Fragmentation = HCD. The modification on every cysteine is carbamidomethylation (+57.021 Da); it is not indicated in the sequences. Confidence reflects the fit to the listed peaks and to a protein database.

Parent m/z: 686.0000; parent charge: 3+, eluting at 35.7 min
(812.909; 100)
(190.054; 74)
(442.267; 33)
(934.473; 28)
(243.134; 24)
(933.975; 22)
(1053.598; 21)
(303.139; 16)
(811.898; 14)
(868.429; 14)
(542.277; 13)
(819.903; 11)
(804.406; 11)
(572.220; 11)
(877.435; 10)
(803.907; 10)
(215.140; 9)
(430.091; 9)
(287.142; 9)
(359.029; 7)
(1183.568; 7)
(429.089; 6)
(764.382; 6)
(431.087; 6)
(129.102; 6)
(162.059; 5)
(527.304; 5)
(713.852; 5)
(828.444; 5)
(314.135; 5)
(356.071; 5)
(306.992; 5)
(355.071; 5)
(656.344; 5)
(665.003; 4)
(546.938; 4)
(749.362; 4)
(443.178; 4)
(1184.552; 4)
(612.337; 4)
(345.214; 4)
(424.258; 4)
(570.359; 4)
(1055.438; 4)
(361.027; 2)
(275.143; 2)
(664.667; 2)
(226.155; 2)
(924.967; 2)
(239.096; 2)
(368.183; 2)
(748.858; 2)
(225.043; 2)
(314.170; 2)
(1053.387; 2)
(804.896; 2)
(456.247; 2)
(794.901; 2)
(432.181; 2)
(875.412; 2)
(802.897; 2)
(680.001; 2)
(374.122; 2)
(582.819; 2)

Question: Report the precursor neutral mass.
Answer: 2054.978 Da, obtained as 3 × (m/z − 1.00728).

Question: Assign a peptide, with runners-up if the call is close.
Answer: (+42.01)-M(+15.99)LEPTDEEPKEEKPPTK (confidence 99%)

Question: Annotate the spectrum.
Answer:
- y1-H2O, 129.102
- a1, 162.059
- b1, 190.054
- LE-CO internal, 215.140
- PK internal, 226.155
- LE internal, 243.134
- a2, 275.143
- b2, 303.139
- PTD internal, 314.135
- y3, 345.214
- b3-CH4SO, 368.183
- DEE internal, 374.122
- y4-H2O, 424.258
- b3, 432.181
- y4, 442.267
- EPTD internal, 443.178
- y9(2+), 527.304
- y14(3+), 542.277
- y5, 570.359
- PTDEE internal, 572.220
- y10-H2O(2+), 582.819
- PKEEK internal, 612.337
- y11(2+), 656.344
- precursor-CH4SO(3+), 664.667
- precursor-CH4SO(3+) iso1, 665.003
- precursor-H2O(3+), 680.001
- y12(2+), 713.852
- y13(2+), 764.382
- y14-H2O(2+), 803.907
- y14-H2O(2+) iso1, 804.406
- y14(2+), 812.909
- y7, 828.444
- y15-H2O(2+), 868.429
- y15(2+), 877.435
- y16-H2O(2+), 924.967
- y16(2+), 933.975
- y16(2+) iso1, 934.473
- y9, 1053.598